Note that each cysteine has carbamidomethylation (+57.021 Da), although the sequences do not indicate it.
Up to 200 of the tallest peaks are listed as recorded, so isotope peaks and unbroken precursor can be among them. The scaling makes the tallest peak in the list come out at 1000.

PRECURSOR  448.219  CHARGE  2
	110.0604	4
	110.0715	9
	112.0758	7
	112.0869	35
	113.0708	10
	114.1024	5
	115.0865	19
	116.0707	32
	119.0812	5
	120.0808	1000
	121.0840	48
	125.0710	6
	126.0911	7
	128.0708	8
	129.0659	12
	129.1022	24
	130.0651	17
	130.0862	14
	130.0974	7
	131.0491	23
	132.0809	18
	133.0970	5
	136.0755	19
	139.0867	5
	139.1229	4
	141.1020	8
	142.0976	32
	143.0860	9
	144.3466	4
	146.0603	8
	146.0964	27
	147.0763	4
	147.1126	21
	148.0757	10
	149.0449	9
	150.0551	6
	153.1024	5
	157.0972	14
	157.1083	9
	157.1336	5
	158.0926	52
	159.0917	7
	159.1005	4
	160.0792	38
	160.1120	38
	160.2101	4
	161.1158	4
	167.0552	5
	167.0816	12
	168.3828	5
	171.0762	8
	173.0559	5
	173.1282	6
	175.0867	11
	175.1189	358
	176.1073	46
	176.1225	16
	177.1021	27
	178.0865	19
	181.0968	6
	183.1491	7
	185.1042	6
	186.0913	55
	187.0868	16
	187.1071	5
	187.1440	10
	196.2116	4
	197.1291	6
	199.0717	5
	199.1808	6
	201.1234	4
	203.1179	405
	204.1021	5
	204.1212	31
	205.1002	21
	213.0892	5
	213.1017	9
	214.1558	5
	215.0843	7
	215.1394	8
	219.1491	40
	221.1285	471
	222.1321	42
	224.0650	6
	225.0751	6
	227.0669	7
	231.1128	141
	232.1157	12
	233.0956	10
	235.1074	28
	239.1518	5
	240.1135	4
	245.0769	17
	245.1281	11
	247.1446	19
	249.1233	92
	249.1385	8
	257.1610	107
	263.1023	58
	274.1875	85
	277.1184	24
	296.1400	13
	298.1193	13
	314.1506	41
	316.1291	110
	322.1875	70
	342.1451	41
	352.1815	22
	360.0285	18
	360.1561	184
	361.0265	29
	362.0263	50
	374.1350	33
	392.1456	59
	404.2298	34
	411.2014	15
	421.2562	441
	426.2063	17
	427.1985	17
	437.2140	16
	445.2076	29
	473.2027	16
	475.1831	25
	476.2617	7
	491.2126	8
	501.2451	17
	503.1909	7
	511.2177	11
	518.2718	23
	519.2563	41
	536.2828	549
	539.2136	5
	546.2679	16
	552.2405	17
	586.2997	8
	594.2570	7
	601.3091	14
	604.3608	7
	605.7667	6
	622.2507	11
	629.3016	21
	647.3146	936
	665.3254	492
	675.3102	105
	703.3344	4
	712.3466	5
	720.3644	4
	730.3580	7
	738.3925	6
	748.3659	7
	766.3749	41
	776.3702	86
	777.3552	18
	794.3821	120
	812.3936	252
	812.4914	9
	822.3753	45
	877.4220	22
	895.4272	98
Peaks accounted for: 112.0869 immonium R-NH3, 120.0808 immonium F, 121.0840 immonium F M+1, 157.1083 y1-H2O, 158.0926 y1-NH3, 175.1189 y1, 176.1225 y1 M+1, 199.0717 int E(-h2o)D-CO, 219.1491 int FV-CO, 221.1285 a2, 222.1321 a2 M+1, 227.0669 int E(-h2o)D, 231.1128 b2-H2O, 232.1157 b2-H2O M+1, 235.1074 int DF-CO, 247.1446 int FV, 249.1233 b2, 257.1610 y2-NH3, 263.1023 int DF, 274.1875 y2, 342.1451 b3-H2O, 360.1561 b3, 374.1350 int FE(-h2o)D, 404.2298 y3-NH3, 421.2562 y3, 473.2027 int E(-h2o)DFV, 475.1831 b4, 518.2718 y4-H2O, 519.2563 y4-NH3, 536.2828 y4, 594.2570 a5, 622.2507 b5, 629.3016 y5-H2O, 647.3146 y5, 776.3702 y6-H2O, 777.3552 y6-NH3, 794.3821 y6, 895.4272 precursor
Peptide call: TFE(-h2o)DFVR, highly likely, 85%; something unlisted, less likely, 15%
Mods: dehydration on E3
Calculated monoisotopic mass: 894.4236 Da
Bond coverage: 6 of 6
From protein: Acetyl-CoA carboxylase 1 (ACACA, Q13085)
Residues: 1241-1247
Organism: Homo sapiens
Observed mass: 894.423 Da
Order not fixed by the main ion series: none

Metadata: The sample analysed here came from Homo sapiens. The sample: strain: HEK293T; material: cell lysate pulldown; extract: neutravidin affinity pulldown. Digest: trypsin. Spectrometer: Orbitrap Exploris 480. These are deconvoluted peaks, so an ion of higher charge, the precursor included, can appear at its 1+ m/z.